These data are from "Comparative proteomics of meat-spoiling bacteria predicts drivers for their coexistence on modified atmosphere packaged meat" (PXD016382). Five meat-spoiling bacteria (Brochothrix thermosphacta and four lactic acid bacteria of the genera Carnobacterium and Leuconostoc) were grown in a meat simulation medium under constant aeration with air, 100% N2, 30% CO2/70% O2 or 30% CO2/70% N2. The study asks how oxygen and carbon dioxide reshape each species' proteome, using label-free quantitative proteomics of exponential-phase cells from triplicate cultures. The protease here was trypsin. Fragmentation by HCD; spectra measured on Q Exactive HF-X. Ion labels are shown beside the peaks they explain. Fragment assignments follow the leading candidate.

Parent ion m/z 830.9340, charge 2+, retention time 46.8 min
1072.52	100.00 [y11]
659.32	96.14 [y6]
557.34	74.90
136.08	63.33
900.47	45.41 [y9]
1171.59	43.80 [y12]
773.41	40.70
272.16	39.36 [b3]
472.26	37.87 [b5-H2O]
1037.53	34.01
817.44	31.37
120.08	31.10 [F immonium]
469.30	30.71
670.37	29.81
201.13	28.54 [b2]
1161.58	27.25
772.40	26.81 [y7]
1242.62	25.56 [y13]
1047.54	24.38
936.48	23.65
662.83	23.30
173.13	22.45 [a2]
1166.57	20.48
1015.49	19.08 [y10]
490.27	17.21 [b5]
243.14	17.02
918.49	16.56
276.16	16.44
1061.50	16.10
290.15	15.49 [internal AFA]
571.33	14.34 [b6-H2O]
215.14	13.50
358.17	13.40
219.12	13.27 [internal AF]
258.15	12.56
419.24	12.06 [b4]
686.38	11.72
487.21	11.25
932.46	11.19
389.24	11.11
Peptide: TVAFAVGDGALPSNEGR
Certainty: 0.99
Matched intensity: 51%; Bonds covered: 9 of 16; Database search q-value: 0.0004; Protein: Alanine--tRNA ligase (alaS, A0A1D2KAI1); Position in protein: 288-304; Protein's organism: Brochothrix thermosphacta; Neutral mass: 1659.853 Da
Another precursor seems to contribute: IEDELEDLAEYHGK, 2+, precursor 830.90. Ions: 243.14 [b2], 358.17 [b3], 487.21 [b4], 932.46 [y8], 1061.50 [y9]